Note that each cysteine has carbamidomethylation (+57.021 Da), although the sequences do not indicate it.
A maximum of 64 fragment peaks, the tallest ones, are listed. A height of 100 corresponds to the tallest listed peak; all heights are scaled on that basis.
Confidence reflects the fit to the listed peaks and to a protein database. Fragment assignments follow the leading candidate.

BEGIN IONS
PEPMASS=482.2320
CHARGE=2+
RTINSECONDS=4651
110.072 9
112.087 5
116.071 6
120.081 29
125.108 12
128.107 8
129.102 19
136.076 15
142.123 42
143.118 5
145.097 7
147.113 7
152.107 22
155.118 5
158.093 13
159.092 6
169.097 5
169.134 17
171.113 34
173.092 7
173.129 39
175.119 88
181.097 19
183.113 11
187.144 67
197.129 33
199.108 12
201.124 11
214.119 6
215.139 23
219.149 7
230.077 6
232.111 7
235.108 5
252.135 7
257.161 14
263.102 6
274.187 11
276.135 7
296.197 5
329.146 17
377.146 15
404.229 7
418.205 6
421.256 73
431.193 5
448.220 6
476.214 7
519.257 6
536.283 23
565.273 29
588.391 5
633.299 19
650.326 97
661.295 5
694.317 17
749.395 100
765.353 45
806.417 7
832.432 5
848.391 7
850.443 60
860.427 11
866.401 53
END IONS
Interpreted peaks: 112.087 [imm(R-NH3)], 120.081 [imm(F)], 158.093 [y1-NH3], 171.113 [a2], 175.119 [y1], 181.097 [b2-H2O], 199.108 [b2], 252.135 [b3-H2O], 418.205 [y3], 476.214 [internal AEFQ], 565.273 [y4], 694.317 [y5], 765.353 [y6], 848.391 [y7-H2O], 866.401 [y7]
Leading candidate: PTAEFQDR
Certainty: very high, 99%
Close rivals: none
Mods: none | Elemental formula: C41H62N12O15 | Precursor mass error: +3.8 ppm | Share of listed intensity explained: 29% | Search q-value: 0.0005 | Protein's organism: Mus musculus | Order taken from the database: Q6-D7

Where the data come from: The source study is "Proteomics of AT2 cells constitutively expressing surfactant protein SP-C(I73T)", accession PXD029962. Sample species: Mus musculus. Experimental condition: strain: C57BL/6J; material: isolated lung alveolar type 2 cells; genotype: wild type (WT/CreERT). The proteins were cleaved with trypsin. Instrument: Q Exactive HF (fragmentation by HCD).